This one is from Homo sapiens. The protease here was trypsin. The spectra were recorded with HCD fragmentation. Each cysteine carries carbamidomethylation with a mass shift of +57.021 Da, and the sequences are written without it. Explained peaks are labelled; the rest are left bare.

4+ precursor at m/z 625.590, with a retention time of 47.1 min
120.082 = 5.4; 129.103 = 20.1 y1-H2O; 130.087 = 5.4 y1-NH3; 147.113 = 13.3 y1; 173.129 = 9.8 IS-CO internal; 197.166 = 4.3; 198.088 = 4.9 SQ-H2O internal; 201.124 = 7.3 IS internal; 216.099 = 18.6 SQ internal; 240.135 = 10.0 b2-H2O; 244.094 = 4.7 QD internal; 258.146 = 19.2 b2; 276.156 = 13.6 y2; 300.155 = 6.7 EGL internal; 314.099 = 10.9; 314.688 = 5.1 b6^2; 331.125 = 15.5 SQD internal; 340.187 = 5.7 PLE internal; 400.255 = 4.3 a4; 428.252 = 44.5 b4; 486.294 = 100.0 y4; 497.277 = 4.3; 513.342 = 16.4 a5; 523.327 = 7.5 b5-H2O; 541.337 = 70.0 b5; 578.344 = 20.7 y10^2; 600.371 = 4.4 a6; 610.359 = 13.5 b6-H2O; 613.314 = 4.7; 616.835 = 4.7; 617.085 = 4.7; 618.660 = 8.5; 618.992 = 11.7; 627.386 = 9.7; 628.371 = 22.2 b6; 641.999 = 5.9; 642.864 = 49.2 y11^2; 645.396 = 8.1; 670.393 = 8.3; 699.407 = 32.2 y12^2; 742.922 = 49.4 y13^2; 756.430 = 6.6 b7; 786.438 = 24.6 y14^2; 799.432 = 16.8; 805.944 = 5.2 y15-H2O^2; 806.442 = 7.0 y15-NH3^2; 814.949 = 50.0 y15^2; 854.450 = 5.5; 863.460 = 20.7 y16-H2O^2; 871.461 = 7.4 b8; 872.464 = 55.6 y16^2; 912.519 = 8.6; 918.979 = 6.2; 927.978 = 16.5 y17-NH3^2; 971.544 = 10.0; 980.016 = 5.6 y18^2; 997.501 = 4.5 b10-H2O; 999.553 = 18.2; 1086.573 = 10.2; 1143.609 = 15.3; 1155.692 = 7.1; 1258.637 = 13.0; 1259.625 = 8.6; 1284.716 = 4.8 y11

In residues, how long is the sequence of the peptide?
23 amino acid residues.

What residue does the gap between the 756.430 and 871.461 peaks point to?
The spacing of 115.031 matches aspartate (D), whose residue mass is 115.027.

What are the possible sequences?
- KEGLISQDGSSLEALLRTDPLEK: 0.99

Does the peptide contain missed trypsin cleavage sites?
n = 2; after K1 and R17.

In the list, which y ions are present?
y1, y2, y4, y10, y11, y12, y13, y14, y15, y16 and y18.

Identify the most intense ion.
m/z 486.294 is labelled y4, which refers to the last 4 residues (PLEK), charge 1+.

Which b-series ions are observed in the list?
b2, b4, b5, b6, b7 and b8.